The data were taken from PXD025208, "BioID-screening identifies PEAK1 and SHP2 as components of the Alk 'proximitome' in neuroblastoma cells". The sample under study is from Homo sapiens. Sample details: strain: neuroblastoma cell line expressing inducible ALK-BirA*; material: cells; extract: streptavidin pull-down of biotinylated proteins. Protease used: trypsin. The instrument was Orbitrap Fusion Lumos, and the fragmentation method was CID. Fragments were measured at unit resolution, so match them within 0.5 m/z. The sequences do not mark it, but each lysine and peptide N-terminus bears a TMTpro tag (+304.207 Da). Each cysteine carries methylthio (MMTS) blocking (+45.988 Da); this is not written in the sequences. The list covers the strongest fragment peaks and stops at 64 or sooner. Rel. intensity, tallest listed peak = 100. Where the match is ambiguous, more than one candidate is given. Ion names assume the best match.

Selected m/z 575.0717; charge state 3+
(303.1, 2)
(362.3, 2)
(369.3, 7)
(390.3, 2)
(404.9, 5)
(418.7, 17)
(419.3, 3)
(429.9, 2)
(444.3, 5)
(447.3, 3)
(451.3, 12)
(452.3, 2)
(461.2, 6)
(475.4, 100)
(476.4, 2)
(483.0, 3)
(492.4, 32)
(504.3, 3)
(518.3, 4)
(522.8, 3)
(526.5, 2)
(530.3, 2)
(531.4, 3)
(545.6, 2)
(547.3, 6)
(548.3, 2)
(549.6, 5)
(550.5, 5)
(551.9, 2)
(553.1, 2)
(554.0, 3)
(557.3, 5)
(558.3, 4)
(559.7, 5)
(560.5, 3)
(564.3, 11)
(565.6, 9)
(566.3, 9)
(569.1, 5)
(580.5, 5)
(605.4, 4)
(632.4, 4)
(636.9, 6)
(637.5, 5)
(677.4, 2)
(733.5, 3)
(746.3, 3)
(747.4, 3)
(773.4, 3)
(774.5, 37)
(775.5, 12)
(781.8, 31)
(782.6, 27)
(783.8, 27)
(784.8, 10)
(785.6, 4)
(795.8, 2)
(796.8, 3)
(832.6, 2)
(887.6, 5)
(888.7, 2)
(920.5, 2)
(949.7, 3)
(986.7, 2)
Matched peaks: y1 +K (451.3); y2 +L (564.3); y3 +L (677.4); y4 +P (774.5); y5 +L (887.6); y5 2+ (444.3); y6 +V (986.7); b2 2+ +KV (418.7); b3 +L (949.7); b3 2+ (475.4); b5 2+ +PL (580.5); y1 13C (452.3); y4 13C (775.5); y5 13C (888.7)
Putative peptide: KVLPLLK - very high, 99%
Chemical formula: C64[13C]21H150N12[15N]6O17 | Calculated monoisotopic mass: 1722.1953 Da | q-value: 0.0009